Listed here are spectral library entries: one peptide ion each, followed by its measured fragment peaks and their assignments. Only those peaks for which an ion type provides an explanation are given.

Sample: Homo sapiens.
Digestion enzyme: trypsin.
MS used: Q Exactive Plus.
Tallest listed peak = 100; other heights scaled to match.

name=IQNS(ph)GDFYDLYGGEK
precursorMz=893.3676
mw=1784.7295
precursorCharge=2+
(120.08, 45) immonium F
(129.10, 48) y1-H2O
(130.08, 23) y1-NH3
(147.11, 44) y1
(225.12, 46) b2-NH3
(242.15, 65) b2
(244.09, 6) internal GGE
(258.14, 5) y2-H2O
(276.15, 5) y2
(333.17, 8) y3
(356.19, 5) b3
(390.20, 100) y4
(407.15, 7) internal YGGE
(426.16, 5) internal DFY
(553.26, 82) y5
(666.35, 73) y6
(781.37, 87) y7
(944.44, 62) y8
(1091.50, 77) y9
(1263.55, 31) y11
(1332.58, 27) y12-H3PO4
(1446.61, 66) y13-H3PO4
END
Certainty: 99%

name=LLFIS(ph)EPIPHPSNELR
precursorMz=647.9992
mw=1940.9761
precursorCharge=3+
(120.08, 39) immonium F
(175.12, 10) y1
(183.15, 8) internal PI-CO
(199.18, 55) a2
(207.12, 3) internal PH-CO
(211.14, 3) internal PI
(227.18, 26) b2
(233.16, 23) internal LF-CO
(235.12, 23) internal PH
(244.09, 2) internal NE
(261.16, 11) internal LF
(288.20, 20) y2
(358.19, 3) y6^2
(374.24, 3) b3
(475.25, 58) y8^2
(580.31, 19) y10^2
(635.83, 14) y11-H2O^2
(679.34, 39) y12-H3PO4^2
(715.37, 69) y6
(735.88, 28) y13-H3PO4^2
(809.42, 34) y14-H3PO4^2
(949.48, 100) y8
(1159.62, 20) y10
END
Certainty: 99%

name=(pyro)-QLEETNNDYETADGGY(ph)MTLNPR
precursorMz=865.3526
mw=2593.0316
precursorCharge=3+
(136.07, 30) immonium Y
(175.12, 22) y1
(197.13, 23) a2
(216.04, 27) immonium Y(ph)
(225.12, 22) b2
(230.08, 10) internal ND
(241.08, 29) internal EE-H2O
(255.14, 12) y2-NH3
(259.09, 27) internal EE
(272.17, 100) y2
(293.11, 3) internal YE
(326.17, 19) a3
(344.12, 3) internal NND
(354.17, 31) b3
(358.08, 13) internal GGY(ph)
(386.21, 67) y3
(393.14, 4) internal NDY
(445.17, 11) internal TNND
(483.21, 11) b4
(499.30, 26) y4
(584.26, 12) b5
(600.35, 55) y5
(731.39, 68) y6
(910.34, 7) b8-NH3
(974.43, 19) y7
(1031.44, 24) y8
(1088.45, 54) y9
(1203.48, 50) y10
END
Certainty: 99%

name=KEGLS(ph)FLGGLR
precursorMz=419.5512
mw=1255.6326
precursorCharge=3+
(120.08, 10) immonium F
(158.09, 2) y1-NH3
(173.11, 2) y3^2
(175.12, 13) y1
(201.63, 2) y4^2
(240.13, 1) b2-H2O
(288.20, 3) y2
(345.22, 9) y3
(385.22, 9) y4-NH3
(402.24, 100) y4
(515.33, 11) y5
(644.34, 35) b6-H3PO4
END
Certainty: 99%

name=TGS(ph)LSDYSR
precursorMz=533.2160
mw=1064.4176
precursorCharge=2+
(131.08, 8) a2
(159.08, 17) b2
(175.12, 26) y1
(228.10, 32) b3-H3PO4
(245.13, 4) y2-NH3
(262.15, 7) y2
(405.19, 53) y7-H3PO4^2
(425.21, 43) y3
(540.24, 29) y4
(627.27, 100) y5
(740.36, 24) y6
(809.38, 22) y7-H3PO4
(866.40, 28) y8-H3PO4
END
Certainty: 99%